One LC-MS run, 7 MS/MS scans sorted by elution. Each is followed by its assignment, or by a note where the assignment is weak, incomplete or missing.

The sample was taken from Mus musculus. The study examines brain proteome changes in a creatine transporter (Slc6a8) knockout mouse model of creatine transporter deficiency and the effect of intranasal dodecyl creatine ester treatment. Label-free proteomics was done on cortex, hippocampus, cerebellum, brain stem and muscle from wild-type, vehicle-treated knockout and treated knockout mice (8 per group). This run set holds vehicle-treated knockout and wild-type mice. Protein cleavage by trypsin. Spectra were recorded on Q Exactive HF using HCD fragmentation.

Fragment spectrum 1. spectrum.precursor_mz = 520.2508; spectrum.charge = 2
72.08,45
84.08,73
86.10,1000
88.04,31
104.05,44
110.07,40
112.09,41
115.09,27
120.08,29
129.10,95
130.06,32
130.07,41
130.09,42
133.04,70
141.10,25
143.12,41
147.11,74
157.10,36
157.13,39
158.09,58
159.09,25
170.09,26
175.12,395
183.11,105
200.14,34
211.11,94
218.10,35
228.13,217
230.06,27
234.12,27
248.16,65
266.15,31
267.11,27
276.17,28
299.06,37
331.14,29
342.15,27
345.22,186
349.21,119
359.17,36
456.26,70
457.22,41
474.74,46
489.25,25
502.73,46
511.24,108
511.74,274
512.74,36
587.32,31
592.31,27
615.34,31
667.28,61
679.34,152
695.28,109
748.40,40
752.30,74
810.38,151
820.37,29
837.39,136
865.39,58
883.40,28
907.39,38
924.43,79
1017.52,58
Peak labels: no ion series assigned
Assignment: unknown
Neutral mass: 1038.487 Da

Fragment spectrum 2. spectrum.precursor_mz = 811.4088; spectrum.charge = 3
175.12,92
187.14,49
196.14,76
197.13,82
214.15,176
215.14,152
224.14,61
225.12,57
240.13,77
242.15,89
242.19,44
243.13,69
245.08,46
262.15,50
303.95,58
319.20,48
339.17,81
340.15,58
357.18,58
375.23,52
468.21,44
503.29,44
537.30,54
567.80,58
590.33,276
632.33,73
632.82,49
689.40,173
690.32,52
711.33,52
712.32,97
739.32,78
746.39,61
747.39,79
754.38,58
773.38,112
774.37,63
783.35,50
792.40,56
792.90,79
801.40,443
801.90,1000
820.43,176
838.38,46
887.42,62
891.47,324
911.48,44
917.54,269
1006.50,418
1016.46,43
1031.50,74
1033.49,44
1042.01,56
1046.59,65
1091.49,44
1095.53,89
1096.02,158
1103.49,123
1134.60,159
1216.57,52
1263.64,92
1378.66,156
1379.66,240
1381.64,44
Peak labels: y3 319.20, y7 747.39, y18^2 1031.50, b2 242.19
Assignment: IKELTERAEDEEEIN[Deamidated]AELTAK (tentative, 45%)
Neutral mass: 2431.205 Da

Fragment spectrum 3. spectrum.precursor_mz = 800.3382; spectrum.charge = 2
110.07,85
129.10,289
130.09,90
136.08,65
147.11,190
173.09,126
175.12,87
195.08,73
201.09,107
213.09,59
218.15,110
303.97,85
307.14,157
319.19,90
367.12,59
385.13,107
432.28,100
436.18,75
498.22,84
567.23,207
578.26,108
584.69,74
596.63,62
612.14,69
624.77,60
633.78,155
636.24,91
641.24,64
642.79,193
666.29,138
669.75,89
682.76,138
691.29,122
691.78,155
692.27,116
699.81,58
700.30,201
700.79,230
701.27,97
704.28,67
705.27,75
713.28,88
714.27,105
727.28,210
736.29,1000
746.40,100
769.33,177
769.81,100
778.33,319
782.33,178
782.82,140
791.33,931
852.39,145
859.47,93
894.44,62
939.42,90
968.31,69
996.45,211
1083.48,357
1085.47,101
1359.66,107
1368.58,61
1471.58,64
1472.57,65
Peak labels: y1 147.11, y2 218.15, y3 319.19, y4 432.28, y7 746.40, y11^2 642.79, b2 201.09, b5 612.14, b8 968.31, y1-18 129.10, y1-17 130.09, y12-18^2 691.29, y12-17^2 691.78, a2 173.09, p-18^2 791.33
Assignment: AEDEEEINAELTAK plus a calcium ion in place of two protons (+37.947 Da), site not determined (fairly confident, 90%)
Neutral mass: 1598.662 Da

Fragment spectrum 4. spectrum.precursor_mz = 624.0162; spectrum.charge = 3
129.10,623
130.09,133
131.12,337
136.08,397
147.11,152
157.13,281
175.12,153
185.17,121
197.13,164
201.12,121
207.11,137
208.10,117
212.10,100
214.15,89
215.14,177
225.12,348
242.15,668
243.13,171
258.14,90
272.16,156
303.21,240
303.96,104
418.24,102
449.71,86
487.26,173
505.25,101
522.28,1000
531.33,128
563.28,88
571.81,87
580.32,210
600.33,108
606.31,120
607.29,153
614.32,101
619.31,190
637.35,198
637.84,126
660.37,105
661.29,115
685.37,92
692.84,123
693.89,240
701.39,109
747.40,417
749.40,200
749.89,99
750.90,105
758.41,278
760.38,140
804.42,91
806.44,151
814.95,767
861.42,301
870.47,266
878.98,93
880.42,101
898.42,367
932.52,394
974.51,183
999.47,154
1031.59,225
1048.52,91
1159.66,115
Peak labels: y1 147.11, y2 303.21, y3 418.24, y4 531.33, y5 660.37, y6 747.40, y7 932.52, y8 1031.59, y9 1159.66, y9^2 580.32, y10^2 637.35, y11^2 693.89, y12^2 758.41, y13^2 814.95, y14^2 878.98, b2 242.15, y1-18 129.10, y1-17 130.09, y9-17^2 571.81, y11-17^2 685.37, y12-18^2 749.40, y12-17^2 749.89, y13-17^2 806.44, y14-17^2 870.47, b2-17 225.12, a2 214.15
Assignment: IQLELNQVK[Carbamidomethyl]SEIDRK (leaning, 75%)
Neutral mass: 1869.027 Da

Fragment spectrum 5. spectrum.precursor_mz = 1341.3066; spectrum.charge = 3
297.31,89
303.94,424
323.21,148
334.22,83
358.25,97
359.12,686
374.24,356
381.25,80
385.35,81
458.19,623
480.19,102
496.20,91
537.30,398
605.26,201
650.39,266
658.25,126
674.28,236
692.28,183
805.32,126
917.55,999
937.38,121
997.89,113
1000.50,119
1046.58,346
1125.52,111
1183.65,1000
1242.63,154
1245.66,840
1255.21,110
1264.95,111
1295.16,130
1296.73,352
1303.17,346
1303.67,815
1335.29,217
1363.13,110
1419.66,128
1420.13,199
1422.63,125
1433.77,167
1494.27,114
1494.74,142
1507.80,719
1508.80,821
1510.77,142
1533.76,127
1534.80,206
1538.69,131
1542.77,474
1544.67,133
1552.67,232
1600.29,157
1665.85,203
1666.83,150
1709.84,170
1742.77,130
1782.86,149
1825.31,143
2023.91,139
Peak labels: y3 374.24, y4 537.30, y5 650.39, y8 917.55, y9 1046.58, y10 1183.65, y11 1296.73, y12 1433.77, y14 1665.85, y21^2 1242.63, y25^2 1494.27, y26^2 1542.77, b3 359.12, b4 458.19, b5 605.26, b6 692.28, b8 937.38, b12 1422.63, b26^2 1552.67, b30^2 1742.77, y26-18^2 1533.76, b6-18 674.28, b7-18 805.32, p-17^3 1335.29, internal PPK 323.21, internal PAVL 381.25, internal FSMN 480.19
Assignment: DDQVFSMNPPKYDKIEDMAMMTHLHEPAVLYNLK picked at isotope +1 (fairly confident, 85%); else DDQVFSMN[Deamidated]PPKYDKIEDMAMMTHLHEPAVLYNLK (doubtful, 10%)
A deamidated peptide is hard to tell from a heavier isotope of the unmodified one.
Explained intensity: 53%; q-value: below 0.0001; Neutral mass: 4020.898 Da (M+1 peak)

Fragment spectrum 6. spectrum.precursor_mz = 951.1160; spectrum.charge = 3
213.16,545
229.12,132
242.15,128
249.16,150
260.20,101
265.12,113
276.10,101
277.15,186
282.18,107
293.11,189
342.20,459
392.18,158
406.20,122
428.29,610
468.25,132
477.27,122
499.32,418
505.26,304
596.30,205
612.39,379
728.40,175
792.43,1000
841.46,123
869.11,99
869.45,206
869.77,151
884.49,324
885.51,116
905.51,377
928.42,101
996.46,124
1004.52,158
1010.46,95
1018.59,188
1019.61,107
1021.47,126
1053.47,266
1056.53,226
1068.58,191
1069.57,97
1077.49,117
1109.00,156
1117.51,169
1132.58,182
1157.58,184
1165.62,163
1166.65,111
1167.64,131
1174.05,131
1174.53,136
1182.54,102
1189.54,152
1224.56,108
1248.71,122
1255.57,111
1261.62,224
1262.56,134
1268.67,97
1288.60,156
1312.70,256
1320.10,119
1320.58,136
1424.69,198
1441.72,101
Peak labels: y2 260.20, y4 428.29, y5 499.32, y7 728.40, y9 884.49, y11 1056.53, y12 1157.58, y18^2 928.42, y20^2 1053.47, y21^2 1117.51, y22^2 1174.05, y23^2 1255.57, y24^2 1320.10, b2 213.16, b3 342.20, b4 505.26, b10 1262.56, y20-64^2 1021.47, y21-17^2 1109.00, a4 477.27, internal PAL 282.18, internal VEY 392.18, internal EYL 406.20
Assignment: IVEYLQSYDEITAM[Oxidation]TGDGVNDAPALK plus a sodium ion in place of a proton (+21.982 Da), site not determined (fairly confident, 90%)
Neutral mass: 2850.326 Da

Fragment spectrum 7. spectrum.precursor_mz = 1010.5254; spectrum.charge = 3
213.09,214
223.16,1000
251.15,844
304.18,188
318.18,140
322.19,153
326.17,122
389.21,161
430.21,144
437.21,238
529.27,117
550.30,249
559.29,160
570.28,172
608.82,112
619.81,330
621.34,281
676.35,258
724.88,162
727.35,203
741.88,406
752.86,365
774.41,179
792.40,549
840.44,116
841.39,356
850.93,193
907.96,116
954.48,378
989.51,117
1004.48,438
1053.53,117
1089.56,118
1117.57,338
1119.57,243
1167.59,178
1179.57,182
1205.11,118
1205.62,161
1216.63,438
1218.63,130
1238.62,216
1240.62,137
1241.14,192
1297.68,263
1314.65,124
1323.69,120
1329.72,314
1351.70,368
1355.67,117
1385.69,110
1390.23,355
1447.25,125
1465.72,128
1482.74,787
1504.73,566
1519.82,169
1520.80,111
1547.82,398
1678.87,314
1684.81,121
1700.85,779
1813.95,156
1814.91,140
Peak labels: no ion series assigned
Assignment: unidentified
Neutral mass: 3028.554 Da